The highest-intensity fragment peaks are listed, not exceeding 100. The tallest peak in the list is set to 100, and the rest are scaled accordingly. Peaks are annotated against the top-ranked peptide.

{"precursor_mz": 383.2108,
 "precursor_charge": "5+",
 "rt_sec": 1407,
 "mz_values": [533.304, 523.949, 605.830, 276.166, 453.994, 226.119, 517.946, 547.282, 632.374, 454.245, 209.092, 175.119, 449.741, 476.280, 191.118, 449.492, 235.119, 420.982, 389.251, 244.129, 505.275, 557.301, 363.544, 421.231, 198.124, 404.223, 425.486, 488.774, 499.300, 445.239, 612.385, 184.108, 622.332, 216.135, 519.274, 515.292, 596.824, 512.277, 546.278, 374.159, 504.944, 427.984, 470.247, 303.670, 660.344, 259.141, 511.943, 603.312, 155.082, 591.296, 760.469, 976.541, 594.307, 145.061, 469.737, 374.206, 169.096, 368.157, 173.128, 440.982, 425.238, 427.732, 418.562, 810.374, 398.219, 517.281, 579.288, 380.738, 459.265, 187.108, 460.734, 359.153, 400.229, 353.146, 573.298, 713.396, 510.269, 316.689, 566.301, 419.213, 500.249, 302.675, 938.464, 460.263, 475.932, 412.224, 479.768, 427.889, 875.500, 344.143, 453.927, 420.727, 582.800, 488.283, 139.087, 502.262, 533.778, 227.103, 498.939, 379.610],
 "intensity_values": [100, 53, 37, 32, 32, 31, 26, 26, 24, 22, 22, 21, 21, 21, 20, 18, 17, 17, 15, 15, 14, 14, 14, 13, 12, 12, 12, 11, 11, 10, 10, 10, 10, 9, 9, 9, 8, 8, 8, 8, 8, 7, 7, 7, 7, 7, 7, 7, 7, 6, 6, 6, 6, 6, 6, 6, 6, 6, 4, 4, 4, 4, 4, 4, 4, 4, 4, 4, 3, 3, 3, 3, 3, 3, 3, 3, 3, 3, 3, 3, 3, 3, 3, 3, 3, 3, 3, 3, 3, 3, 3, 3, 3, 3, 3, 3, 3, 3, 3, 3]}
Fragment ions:
175.119 y1 +R
276.166 y2 +T
389.251 y3 +I
476.280 y4 +S
533.304 y5 +G
632.374 y6 +V
316.689 y6^2
760.469 y7 +K
380.738 y7^2
875.500 y8 +D
976.541 y9 +T
488.774 y9^2
557.301 y10^2 +H
605.830 y11^2 +P
404.223 y11^3
713.396 y13^2 +SK
475.932 y13^3
504.944 y14^3 +S
523.949 y15^3 +G
244.129 b5^2
519.274 b10^2
259.141 y2-NH3
515.292 y5-H2O
479.768 y9-H2O^2
596.824 y11-H2O^2
510.269 b10-H2O^2
187.108 a2
379.610 prec-H2O^5
145.061 internal GS
198.124 internal SK-H2O
216.135 internal SK
235.119 internal PH
579.288 internal PHTDK
First choice: VDKGSSKPHTDKVGSITR
Posterior probability: 0.99
Observed mass: 1911.018 Da
Stretches of unproven order: V1-K3, S6-K7

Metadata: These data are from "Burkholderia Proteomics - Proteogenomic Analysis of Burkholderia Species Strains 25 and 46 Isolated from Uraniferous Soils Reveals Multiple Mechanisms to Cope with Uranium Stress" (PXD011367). Sample species: Burkholderia sp. H5.7(2011). Experimental condition: strain: SRS-46; genome: SAMN08567954; material: cells; treatment: untreated (no uranium); dose: 0 µM uranium; time: 1 day; medium: 4 M medium with 0.04% yeast extract. enzyme=trypsin. Tandem mass spectra were obtained on Q Exactive.